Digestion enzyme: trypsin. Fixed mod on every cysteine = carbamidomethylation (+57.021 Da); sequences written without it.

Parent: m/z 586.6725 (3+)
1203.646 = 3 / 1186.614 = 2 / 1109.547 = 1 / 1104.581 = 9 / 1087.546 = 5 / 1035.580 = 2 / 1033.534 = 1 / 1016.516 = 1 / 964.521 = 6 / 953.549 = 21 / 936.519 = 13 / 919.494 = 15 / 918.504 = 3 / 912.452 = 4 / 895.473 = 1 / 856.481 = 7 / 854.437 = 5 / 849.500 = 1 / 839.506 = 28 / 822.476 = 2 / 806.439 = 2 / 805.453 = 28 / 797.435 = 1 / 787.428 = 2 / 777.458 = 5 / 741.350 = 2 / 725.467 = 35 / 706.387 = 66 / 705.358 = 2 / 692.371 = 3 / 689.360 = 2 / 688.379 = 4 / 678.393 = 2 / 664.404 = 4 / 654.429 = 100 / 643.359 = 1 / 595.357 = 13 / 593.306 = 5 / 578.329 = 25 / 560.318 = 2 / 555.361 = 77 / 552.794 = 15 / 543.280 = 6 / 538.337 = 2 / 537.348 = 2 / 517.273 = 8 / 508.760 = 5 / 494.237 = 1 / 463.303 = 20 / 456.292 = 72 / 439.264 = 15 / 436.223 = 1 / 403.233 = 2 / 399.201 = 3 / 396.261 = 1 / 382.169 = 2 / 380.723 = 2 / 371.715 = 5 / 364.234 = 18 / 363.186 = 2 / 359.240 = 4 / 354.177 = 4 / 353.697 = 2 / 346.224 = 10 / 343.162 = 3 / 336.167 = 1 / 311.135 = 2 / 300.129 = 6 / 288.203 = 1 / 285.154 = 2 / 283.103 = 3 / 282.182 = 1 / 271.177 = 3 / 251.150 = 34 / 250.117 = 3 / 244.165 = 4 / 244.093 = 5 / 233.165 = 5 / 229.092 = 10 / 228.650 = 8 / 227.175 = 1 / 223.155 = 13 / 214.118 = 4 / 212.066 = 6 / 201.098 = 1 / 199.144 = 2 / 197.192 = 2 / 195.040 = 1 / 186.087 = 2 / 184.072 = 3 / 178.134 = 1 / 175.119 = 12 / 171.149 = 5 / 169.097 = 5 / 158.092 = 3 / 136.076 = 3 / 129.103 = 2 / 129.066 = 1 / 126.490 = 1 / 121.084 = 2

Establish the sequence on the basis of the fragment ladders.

In neutral form, the 3+ precursor at m/z 586.6725 has a mass of 1756.996 Da.

With water plus a proton (19.018) as the starting point, the y ladder from the C-terminus reads:
y1 175.119: +156.101 = R
y2 288.203: +113.084 = L/I
y3 359.240: +71.037 = A
y4 456.292: +97.052 = P
y5 555.361: +99.069 = V
y6 654.429: +99.068 = V
y7 725.467: +71.038 = A
y8 839.506: +114.039 = N
y9 953.549: +114.043 = N
Remainder from the last y ion to MH+: 804.45 = a stretch of undetermined residues

Series: b; read from: N-terminus; start: a proton (1.007):
b2 251.150: +250.143 = perhaps H + L/I (order unknown)
b3 364.234: +113.084 = L/I
b4 463.303: +99.069 = V
b5 578.329: +115.026 = D
b6 706.387: +128.058 = Q
b7 805.453: +99.066 = V
b8 919.494: +114.041 = N
b9 1033.534: +114.040 = N
b10 1104.581: +71.047 = A
b11 1203.646: +99.065 = V

The steps fix [250.143]LVDQVNNAVVPALR, where a mass stands for residues that they leave open. Any L could be I.

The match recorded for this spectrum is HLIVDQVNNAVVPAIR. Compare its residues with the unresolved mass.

250.143 = HL (calculated 250.143)
Its calculated mass is 1756.995 Da, and the precursor gives 1756.996.

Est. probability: 99%
Fragment assignments: y(1)-17 at 158.09 | internal-PA at 169.10 | internal-VV-28 at 171.15 | y(1) at 175.12 | internal-NA at 186.09 | internal-VV at 199.14 | internal-NN-28 at 201.10 | internal-VN at 214.12 | a(2) at 223.16 | internal-LI at 227.18 | y(4)^2 at 228.65 | internal-NN at 229.09 | internal-DQ at 244.09 | b(2) at 251.15 | y(2)-17 at 271.18 | internal-PAI at 282.18 | internal-NAV at 285.15 | y(2) at 288.20 | internal-NNA at 300.13 | internal-VDQ at 343.16 | b(3)-18 at 346.22 | b(6)^2 at 353.70 | y(3) at 359.24 | b(3) at 364.23 | internal-VNNA at 399.20 | b(7)^2 at 403.23 | y(4)-17 at 439.26 | y(4) at 456.29 | b(4) at 463.30 | b(9)-17^2 at 508.76 | b(9)^2 at 517.27 | y(5)-17 at 538.34 | b(10)^2 at 552.79 | y(5) at 555.36 | b(5)-18 at 560.32 | b(5) at 578.33 | y(6) at 654.43 | a(6) at 678.39 | b(6)-18 at 688.38 | b(6)-17 at 689.36 | b(6) at 706.39 | y(7) at 725.47 | a(7) at 777.46 | b(7) at 805.45 | y(8)-17 at 822.48 | y(8) at 839.51 | b(8) at 919.49 | y(9)-17 at 936.52 | y(9) at 953.55 | b(9)-17 at 1016.52 | b(9) at 1033.53 | b(10)-17 at 1087.55 | b(10) at 1104.58 | b(11)-17 at 1186.61 | b(11) at 1203.65